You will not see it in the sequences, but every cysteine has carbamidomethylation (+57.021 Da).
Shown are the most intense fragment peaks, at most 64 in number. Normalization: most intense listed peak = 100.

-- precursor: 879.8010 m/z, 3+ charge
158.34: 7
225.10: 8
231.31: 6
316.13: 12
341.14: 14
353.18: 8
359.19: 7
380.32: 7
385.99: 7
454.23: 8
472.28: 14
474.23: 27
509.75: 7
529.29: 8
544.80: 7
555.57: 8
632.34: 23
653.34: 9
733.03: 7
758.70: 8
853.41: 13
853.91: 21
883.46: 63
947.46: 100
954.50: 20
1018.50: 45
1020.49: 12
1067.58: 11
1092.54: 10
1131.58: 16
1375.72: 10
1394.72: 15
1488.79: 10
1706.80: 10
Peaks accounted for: 632.34 is y6; 947.46 is y9 +PAM(+15.99); 474.23 is y9(2+); 1018.50 is y10 +A; 509.75 is y10(2+); 1131.58 is y11 +I; 472.28 is b5; 883.46 is y9-CH4SO; 954.50 is y10-CH4SO; 1067.58 is y11-CH4SO; 1375.72 is b14-H2O; 1488.79 is b15-H2O; 316.13 is internal-PAM(+15.99)
Candidate: STLGLSYGLTLSEALIAPAM(+15.99)PSTTAR
ID confidence: 60%
Other possibilities: none close

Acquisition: Material from Nicotiana benthamiana was analysed. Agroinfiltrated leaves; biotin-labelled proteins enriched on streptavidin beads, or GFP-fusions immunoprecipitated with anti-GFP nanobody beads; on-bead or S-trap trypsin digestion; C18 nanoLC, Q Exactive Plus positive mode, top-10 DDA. Recorded for this sample: material: leaf; treatment: biotin labelling; extract: streptavidin enrichment of biotinylated proteins. The protease here was trypsin. Fragmented by HCD.